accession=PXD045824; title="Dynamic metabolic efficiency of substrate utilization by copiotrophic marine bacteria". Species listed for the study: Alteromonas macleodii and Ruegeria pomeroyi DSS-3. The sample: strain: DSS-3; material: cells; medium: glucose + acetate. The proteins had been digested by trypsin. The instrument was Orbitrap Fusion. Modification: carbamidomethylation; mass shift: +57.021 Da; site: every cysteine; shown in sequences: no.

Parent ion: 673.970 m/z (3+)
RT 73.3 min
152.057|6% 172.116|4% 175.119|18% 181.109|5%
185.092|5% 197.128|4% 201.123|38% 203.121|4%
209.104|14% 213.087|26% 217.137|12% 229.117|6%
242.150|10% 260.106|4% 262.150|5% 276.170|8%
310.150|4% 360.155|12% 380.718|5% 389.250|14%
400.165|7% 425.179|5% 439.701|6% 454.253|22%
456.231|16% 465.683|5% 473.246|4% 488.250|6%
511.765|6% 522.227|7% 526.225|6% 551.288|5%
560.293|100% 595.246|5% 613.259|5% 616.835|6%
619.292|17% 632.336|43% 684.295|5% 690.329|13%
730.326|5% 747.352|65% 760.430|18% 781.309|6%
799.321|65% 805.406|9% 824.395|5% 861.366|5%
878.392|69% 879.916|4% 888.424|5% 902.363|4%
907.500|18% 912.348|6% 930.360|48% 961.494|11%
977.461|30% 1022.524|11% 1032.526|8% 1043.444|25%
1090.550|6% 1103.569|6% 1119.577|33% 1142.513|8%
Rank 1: HATDTSADMLVMGAYGHSR
Estimated confidence: 99%
Modified residues: none | Molecular formula: C83H130N26O29S2 | Matched intensity: 51% | From protein: Universal stress protein family protein (SPO3527, Q5LMN6) | Protein positions: 236-254 | Taxon: Ruegeria pomeroyi | Order not fixed by the main ion series: H1-A2, G16-H17
Labelled peaks: [(175.119, "y1"), (181.109, "a2"), (209.104, "b2"), (260.106, "int. MGA"), (262.150, "y2"), (310.150, "b3"), (400.165, "b8²⁺"), (425.179, "b4"), (439.701, "y8²⁺"), (456.231, "y4"), (465.683, "b9²⁺"), (522.227, "b10²⁺"), (526.225, "b5"), (595.246, "b6-H2O"), (613.259, "b6"), (619.292, "y5"), (684.295, "b7"), (690.329, "y6"), (730.326, "y7-NH3"), (747.352, "y7"), (781.309, "b8-H2O"), (799.321, "b8"), (861.366, "y8-NH3"), (878.392, "y8"), (902.363, "a9"), (912.348, "b9-H2O"), (930.360, "b9"), (977.461, "y9"), (1043.444, "b10"), (1090.550, "y10"), (1142.513, "b11")]
Probably mixed in: DIPDFKAGDTIR/2 at m/z 674.35, with b2 229.117, y3 389.250, y6 632.336, y7 760.430, y8 907.500, y9 1022.524, y10 1119.577